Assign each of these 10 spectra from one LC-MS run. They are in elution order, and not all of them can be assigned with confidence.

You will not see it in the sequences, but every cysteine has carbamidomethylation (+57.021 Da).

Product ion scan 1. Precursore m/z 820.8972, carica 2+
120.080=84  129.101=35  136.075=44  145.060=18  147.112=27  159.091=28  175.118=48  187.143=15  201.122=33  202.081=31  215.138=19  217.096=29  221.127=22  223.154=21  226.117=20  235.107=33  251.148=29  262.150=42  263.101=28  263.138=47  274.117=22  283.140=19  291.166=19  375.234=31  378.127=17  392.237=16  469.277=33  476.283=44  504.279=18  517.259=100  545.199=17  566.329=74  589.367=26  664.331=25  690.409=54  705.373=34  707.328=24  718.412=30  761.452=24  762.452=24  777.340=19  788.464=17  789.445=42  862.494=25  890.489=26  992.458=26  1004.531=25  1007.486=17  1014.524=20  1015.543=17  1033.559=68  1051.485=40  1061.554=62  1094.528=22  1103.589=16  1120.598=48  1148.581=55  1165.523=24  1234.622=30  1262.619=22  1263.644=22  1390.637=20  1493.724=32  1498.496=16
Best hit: FSGSNSGNTAT(+27.99)LTISR (prob. 0.40); else FSGSNSGNT(+27.99)ATLTISR (prob. 0.35)
Fragment annotation, assuming the first: 120.080 imm F; 175.118 y1; 217.096 b2-H2O; 235.107 b2; 262.150 y2; 274.117 b3-H2O; 375.234 y3; 476.283 y4; 589.367 y5; 718.412 y6; 789.445 y7; 890.489 y8; 1004.531 y9; 1061.554 y10; 1148.581 y11; 1165.523 b12; 1262.619 y12; 1493.724 y15

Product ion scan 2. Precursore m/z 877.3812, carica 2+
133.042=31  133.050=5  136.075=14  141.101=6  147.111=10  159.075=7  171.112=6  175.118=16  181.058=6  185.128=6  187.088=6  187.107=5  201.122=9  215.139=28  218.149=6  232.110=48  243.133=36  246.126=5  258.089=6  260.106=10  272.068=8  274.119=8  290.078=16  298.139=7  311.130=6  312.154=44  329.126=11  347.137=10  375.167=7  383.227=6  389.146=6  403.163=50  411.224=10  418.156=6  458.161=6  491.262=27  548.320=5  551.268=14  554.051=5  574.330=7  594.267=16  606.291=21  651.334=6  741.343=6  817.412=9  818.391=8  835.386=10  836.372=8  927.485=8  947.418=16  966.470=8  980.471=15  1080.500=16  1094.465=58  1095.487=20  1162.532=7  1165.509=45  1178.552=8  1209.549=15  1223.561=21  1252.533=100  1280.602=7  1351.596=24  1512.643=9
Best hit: IECVSAET(+27.99)TEDCIAK (prob. 0.80); else IECVSAETT(+27.99)EDCIAK (prob. 0.10)
Protein's organism: Homo sapiens
Fragment annotation, assuming the first: 133.042 imm C(cam); 147.111 y1; 159.075 internal SA; 185.128 internal IA; 187.107 internal VS; 201.122 y2-NH3; 215.139 a2; 218.149 y2; 232.110 internal CV-CO; 243.133 b2; 246.126 internal CI-CO; 260.106 internal CV; 272.068 internal EC-H2O; 274.119 internal CI; 290.078 internal EC; 329.126 internal CVS-H2O; 347.137 internal CVS; 375.167 a3; 389.146 internal ECV; 403.163 b3; 491.262 y4; 606.291 y5; 836.372 y7; 947.418 y8-H2O; 1094.465 y9; 1165.509 y10; 1252.533 y11; 1351.596 y12

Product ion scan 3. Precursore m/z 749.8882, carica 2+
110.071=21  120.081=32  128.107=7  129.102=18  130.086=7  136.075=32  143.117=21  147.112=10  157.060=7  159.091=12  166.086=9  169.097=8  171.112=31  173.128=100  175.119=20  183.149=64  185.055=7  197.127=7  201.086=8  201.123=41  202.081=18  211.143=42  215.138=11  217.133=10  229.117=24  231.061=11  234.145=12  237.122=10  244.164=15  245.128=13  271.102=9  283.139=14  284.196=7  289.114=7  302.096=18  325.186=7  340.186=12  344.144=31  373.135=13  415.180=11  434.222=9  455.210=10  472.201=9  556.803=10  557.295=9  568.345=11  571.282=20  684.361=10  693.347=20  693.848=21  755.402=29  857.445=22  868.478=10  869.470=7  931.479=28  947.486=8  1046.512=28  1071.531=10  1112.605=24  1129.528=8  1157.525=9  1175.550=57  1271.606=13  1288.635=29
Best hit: IPIEDGS(+27.99)GEVVLSR (prob. 0.20); else IPIEDGSGEVVLS(+27.99)R (prob. 0.15)
Fragment annotation, assuming the first: 175.119 y1; 183.149 a2; 211.143 b2; 302.096 internal EDG; 340.186 internal PIE; 415.180 internal IEDG; 455.210 internal PIED; 693.347 y13^2; 693.848 y13^2 iso1; 931.479 y9; 1046.512 y10; 1175.550 y11; 1271.606 y12-NH3; 1288.635 y12

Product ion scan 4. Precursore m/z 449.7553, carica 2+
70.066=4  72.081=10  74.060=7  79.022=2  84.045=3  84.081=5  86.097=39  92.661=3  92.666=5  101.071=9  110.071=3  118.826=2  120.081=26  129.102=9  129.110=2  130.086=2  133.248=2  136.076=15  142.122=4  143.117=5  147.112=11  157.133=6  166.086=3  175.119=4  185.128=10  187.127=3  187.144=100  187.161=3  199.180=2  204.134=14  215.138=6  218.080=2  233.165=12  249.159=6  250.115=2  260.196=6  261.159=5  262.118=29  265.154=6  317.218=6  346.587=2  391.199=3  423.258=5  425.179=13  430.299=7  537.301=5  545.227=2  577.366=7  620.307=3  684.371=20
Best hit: TIFNYLK (prob. 0.80)
Fragment annotation: 74.060 a1; 84.081 imm K-NH3; 86.097 imm L/I; 120.081 imm F; 129.102 y1-H2O; 130.086 y1-NH3; 136.076 imm Y; 147.112 y1; 187.144 a2; 215.138 b2; 233.165 internal IF-CO; 260.196 y2; 261.159 internal IF; 262.118 internal FN; 391.199 internal NYL; 423.258 y3; 425.179 internal FNY; 537.301 y4; 684.371 y5

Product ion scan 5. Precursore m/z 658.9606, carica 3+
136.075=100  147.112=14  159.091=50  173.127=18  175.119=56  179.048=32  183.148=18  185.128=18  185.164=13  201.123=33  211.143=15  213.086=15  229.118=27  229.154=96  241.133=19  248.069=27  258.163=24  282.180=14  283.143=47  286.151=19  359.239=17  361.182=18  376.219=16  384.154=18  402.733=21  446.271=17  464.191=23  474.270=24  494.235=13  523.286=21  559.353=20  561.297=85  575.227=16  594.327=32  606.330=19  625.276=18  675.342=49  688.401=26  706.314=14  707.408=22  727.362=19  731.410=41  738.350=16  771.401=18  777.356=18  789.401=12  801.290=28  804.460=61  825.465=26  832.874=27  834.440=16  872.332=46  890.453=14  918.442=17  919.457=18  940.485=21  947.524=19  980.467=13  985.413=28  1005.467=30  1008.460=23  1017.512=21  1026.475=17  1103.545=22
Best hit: YFS(+27.99)TTEDYDHEITGLR (prob. 0.35); else YFSTT(+27.99)EDYDHEITGLR (prob. 0.25); else YFST(+27.99)TEDYDHEITGLR (prob. 0.25)
Protein's organism: Homo sapiens
Fragment annotation, assuming the first: 136.075 imm Y; 175.119 y1; 283.143 a2; 446.271 y4; 559.353 y5; 688.401 y6; 825.465 y7; 832.874 y14^2; 872.332 b7; 940.485 y8; 1103.545 y9

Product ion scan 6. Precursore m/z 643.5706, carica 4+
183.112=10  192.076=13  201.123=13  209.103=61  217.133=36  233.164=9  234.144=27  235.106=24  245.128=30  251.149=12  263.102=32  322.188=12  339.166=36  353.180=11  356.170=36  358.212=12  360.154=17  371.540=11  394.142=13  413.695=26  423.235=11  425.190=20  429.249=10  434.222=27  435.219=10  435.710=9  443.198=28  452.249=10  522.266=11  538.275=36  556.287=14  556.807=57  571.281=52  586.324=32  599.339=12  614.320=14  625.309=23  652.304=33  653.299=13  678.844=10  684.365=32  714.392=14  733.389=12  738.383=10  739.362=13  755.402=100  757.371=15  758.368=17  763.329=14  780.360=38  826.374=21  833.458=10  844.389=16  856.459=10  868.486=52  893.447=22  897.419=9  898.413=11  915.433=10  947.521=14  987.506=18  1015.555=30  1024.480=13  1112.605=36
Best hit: DGKAHFSISNSAEDPFIAIHAESK (prob. 0.90)
Matched intensity: 44% | Specificity: one end was not made by the enzyme
Fragment annotation: 209.103 y4-NH3^2; 234.144 y2; 322.188 internal AIH; 356.170 internal AHF; 358.212 internal PFI; 360.154 internal DPF; 371.540 y10^3; 429.249 internal PFIA; 434.222 y4; 435.219 internal FSIS; 556.807 y10^2; 571.281 y5; 614.320 y11^2; 678.844 y12^2; 684.365 y6; 738.383 y7-NH3; 755.402 y7; 868.486 y8; 1015.555 y9; 1112.605 y10

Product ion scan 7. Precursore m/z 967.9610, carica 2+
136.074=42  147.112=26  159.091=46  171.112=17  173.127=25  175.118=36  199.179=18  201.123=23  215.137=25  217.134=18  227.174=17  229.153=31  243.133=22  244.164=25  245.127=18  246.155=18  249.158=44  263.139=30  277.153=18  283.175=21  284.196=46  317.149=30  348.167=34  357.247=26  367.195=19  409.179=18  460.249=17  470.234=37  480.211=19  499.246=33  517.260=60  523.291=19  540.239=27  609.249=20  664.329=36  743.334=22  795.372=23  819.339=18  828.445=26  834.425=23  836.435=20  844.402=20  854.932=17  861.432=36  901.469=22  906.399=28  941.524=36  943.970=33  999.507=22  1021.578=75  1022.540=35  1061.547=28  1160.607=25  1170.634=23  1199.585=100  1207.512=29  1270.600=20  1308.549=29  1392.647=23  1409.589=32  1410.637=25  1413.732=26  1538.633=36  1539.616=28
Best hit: IGIIETTWDYASDHGEK (prob. 0.99)
Matched intensity: 21% | Protein's organism: Homo sapiens | Specificity: one end was not made by the enzyme
Fragment annotation: 136.074 imm Y; 147.112 y1; 159.091 imm W; 171.112 b2; 284.196 b3; 470.234 y4; 743.334 y7; 906.399 y8; 1207.512 y10; 1308.549 y11; 1409.589 y12; 1538.633 y13

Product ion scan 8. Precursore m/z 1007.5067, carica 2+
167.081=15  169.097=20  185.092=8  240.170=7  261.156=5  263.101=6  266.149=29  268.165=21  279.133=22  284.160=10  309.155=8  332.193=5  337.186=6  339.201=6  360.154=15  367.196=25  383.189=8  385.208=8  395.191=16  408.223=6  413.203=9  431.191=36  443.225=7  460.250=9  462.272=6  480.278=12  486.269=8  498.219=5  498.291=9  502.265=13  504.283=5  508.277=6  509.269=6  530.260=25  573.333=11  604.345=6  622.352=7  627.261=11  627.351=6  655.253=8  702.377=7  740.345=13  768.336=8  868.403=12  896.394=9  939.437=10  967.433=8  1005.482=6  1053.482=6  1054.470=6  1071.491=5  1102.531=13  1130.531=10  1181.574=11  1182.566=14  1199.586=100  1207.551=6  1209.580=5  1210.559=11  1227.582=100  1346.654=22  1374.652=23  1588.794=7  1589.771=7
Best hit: AAPSVTLFPPSS(+27.99)EELQANK (prob. 0.40); else AAPSVTLFPPS(+27.99)SEELQANK (prob. 0.35)
Fragment annotation, assuming the first: 261.156 y2; 266.149 internal PSV-H2O; 284.160 internal PSV; 309.155 b4-H2O; 332.193 y3; 385.208 internal PSVT; 408.223 b5-H2O; 443.225 y4-NH3; 460.250 y4; 498.291 internal PSVTL; 509.269 b6-H2O; 573.333 y5; 622.352 b7-H2O; 655.253 internal PPSS(+27.99)EE; 702.377 y6; 1130.531 y10; 1209.580 y11-H2O; 1210.559 y11-NH3; 1227.582 y11; 1374.652 y12; 1588.794 y14

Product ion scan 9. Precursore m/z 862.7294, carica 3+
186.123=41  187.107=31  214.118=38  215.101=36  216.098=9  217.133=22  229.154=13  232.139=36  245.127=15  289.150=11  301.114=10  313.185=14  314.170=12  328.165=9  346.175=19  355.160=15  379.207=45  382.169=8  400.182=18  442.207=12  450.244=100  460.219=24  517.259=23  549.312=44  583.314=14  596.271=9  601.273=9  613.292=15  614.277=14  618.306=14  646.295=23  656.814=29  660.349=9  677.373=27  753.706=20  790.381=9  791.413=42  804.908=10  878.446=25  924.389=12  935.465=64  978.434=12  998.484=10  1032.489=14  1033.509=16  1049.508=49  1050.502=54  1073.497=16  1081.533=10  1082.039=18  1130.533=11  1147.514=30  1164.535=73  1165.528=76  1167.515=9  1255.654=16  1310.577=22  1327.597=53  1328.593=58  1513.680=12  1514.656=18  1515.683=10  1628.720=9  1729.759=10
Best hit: NVVDGQPFTN(+0.98)WYDNGSNQVAFGR (prob. 0.40); else NVVDGQPFTNWYDNGSNQVAFGR picked at isotope +1 (prob. 0.35); else NVVDGQ(+0.98)PFTNWYDNGSNQVAFGR (prob. 0.10)
Fragment annotation, assuming the first: 186.123 a2; 187.107 internal VD-CO; 214.118 b2; 215.101 internal VD; 217.133 internal PF-CO; 232.139 y2; 245.127 internal PF; 301.114 internal DGQ; 313.185 b3; 314.170 internal VVD; 328.165 internal PFT-H2O; 346.175 internal PFT; 379.207 y3; 400.182 internal VDGQ; 450.244 y4; 549.312 y5; 596.271 b6-NH3; 613.292 b6; 660.349 y6-NH3; 677.373 y6; 791.413 y7; 878.446 y8; 935.465 y9; 978.434 y17-H2O^2; 1032.489 y10-NH3; 1049.508 y10; 1050.502 y10 iso1; 1147.514 y11-NH3; 1164.535 y11; 1165.528 y11 iso1; 1310.577 y12-NH3; 1327.597 y12; 1328.593 y12 iso1; 1513.680 y13; 1729.759 y15

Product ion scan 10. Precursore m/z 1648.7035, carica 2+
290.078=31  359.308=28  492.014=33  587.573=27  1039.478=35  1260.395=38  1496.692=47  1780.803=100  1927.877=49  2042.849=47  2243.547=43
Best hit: CEWTEWFDVDFPTSGVAGGDMETFENIR picked at isotope +1 (prob. 0.60)
Fragment annotation: 290.078 b2; 1039.478 y8; 1780.803 y17; 1927.877 y18

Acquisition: Source organism: Homo sapiens. Protein cleavage by trypsin. Spectra from Q Exactive, fragmentation method HCD.